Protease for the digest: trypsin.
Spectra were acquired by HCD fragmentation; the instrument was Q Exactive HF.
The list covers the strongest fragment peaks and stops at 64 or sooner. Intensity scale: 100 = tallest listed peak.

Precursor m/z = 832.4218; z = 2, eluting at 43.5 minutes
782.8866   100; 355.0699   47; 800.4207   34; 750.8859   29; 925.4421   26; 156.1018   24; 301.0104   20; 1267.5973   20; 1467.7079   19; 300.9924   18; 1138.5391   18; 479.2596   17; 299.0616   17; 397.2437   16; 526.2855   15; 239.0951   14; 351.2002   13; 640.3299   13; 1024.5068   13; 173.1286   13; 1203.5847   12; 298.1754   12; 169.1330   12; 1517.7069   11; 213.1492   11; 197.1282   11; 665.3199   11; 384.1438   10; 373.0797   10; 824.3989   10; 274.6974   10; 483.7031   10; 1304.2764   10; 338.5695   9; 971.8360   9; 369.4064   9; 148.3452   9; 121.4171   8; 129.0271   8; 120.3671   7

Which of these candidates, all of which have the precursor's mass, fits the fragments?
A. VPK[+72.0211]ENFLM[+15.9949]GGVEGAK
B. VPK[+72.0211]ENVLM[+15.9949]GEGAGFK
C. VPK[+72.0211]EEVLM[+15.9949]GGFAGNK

The answer is B, VPK[+72.0211]ENVLM[+15.9949]GEGAGFK. Match counts for b and y ions: 10 for A, 14 for B and 8 for C.

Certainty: 0.90
Peak labels: 351.2002 (y3), 479.2596 (y5), 665.3199 (y7), 925.4421 (y9), 1024.5068 (y10), 1138.5391 (y11), 1267.5973 (y12), 1467.7079 (y13), 782.8866 (y14^2), 197.1282 (b2), 397.2437 (b3), 526.2855 (b4), 640.3299 (b5), 1517.7069 (b14), 750.8859 (y14-CH4SO^2), 169.1330 (a2), 800.4207 (precursor-CH4SO^2), 298.1754 (internal PK[+72.0211])